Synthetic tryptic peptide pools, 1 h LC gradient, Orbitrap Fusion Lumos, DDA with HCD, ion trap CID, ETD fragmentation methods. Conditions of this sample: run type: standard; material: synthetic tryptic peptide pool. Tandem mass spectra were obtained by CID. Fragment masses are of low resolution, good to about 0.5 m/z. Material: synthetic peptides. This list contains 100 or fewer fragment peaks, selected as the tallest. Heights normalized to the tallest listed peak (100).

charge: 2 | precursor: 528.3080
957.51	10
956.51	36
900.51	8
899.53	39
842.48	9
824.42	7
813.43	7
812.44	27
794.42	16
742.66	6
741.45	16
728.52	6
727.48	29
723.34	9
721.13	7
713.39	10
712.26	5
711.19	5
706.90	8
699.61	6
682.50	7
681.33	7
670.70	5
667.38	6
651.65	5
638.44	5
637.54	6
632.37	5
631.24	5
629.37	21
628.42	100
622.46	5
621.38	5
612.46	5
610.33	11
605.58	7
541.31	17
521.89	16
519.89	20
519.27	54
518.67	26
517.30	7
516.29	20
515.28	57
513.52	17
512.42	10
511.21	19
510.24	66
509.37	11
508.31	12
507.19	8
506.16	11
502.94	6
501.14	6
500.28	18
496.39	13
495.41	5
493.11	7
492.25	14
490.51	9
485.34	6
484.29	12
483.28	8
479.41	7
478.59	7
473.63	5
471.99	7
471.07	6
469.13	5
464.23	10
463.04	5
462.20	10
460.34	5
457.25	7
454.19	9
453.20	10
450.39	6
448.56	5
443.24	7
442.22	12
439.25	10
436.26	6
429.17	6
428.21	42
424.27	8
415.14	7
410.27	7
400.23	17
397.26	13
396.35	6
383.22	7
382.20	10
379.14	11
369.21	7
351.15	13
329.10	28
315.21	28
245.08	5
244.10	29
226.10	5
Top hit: VGGDVLSLAPK
Confidence in the match: 99%
Molecular formula: C47H82N12O15; Precursor mass error: -0.8 ppm; Bond coverage: 8 of 10; Specificity: one end was not made by the enzyme
Peak identities:
* 244.10 = y_2+
* 315.21 = y_3+
* 329.10 = b_4+
* 400.23 = a_5+
* 428.21 = b_5+ or y_4+
* 515.28 = y_5+
* 516.29 = y_5+ 13C
* 519.27 = parent-H2O++
* 541.31 = b_6+
* 610.33 = b_7-H2O+
* 628.42 = y_6+
* 629.37 = y_6+ 13C
* 713.39 = a_8+
* 723.34 = b_8-H2O+
* 727.48 = y_7+
* 728.52 = y_7+ 13C
* 741.45 = b_8+
* 794.42 = b_9-H2O+
* 812.44 = b_9+
* 813.43 = b_9+ 13C
* 824.42 = y_8-H2O+
* 842.48 = y_8+
* 899.53 = y_9+
* 900.51 = y_9+ 13C
* 956.51 = y_10+
* 957.51 = y_10+ 13C